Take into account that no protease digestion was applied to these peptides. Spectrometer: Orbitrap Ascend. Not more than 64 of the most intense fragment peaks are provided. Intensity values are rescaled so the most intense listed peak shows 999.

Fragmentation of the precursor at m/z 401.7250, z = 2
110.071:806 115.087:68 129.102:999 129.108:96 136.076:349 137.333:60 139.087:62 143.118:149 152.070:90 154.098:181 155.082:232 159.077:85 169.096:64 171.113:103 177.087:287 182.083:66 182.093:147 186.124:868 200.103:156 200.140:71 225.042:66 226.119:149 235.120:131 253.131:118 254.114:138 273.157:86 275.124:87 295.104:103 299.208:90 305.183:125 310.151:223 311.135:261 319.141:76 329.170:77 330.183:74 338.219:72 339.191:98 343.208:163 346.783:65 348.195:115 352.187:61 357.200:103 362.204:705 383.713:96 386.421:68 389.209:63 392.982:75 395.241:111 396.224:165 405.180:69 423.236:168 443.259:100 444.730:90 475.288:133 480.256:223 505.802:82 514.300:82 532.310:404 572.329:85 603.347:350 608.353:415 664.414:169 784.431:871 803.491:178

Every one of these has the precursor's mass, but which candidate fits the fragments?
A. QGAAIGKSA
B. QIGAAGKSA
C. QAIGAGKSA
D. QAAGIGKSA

Option D.

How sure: very strong, 99%
Peak annotations: 362.204 [y4] | 608.353 [b7-18] | 532.310 [y6] | 603.347 [y7] | 177.087 [y2] | 311.135 [b4-17] | 480.256 [b6-18] | 310.151 [b4-18] | 423.236 [b5-18] | 200.103 [b2] | 182.093 [b2-18] | 254.114 [b3-17] | 475.288 [y5] | 305.183 [y3] | 253.131 [b3-18] | 348.195 [b8-18^2+] | 357.200 [b8^2+] | 299.208 [internal IGK] | 273.157 [internal GKS] | 159.077 [y2-18] | 514.300 [y6-18]